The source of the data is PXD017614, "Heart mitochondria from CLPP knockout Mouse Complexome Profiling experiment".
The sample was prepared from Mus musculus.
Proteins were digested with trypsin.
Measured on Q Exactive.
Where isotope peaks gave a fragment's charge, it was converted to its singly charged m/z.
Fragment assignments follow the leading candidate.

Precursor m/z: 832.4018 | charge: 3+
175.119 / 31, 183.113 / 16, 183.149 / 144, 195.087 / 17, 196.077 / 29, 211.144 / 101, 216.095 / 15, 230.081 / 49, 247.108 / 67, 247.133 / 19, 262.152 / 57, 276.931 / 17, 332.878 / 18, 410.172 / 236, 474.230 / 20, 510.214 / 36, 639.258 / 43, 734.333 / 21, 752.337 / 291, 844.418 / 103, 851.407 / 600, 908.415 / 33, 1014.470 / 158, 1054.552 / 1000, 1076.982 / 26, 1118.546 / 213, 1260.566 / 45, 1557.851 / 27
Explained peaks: 1054.552 -> y9-CH4SO; 851.407 -> b7; 752.337 -> b6; 1118.546 -> y9; 1014.470 -> b8; 183.149 -> internal-PL-CO; 844.418 -> y7-CH4SO; 211.144 -> internal-PL; 262.152 -> y2; 1260.566 -> b10-H2O; 639.258 -> b5; 510.214 -> b4; 908.415 -> y7; 175.119 -> y1; 734.333 -> b6-H2O; 474.230 -> y4-CH4SO; 195.087 -> b2
Ranked matches:
#1 HGWEELVYYTVPLIQEM[Oxidation]ESR: 99%
PTMs: oxidation on M17
Formula: C113H167N27O35S
Calculated monoisotopic mass: 2494.1839 Da
Bond coverage: 10 of 19
Protein: Protein NipSnap homolog 2 (Nipsnap2, O55126)
Position in protein: 251-270
Protein's organism: Mus musculus
Residues the ladder does not order: H1-G2, W3-E4, Y9-V11, P12-L13, I14-E18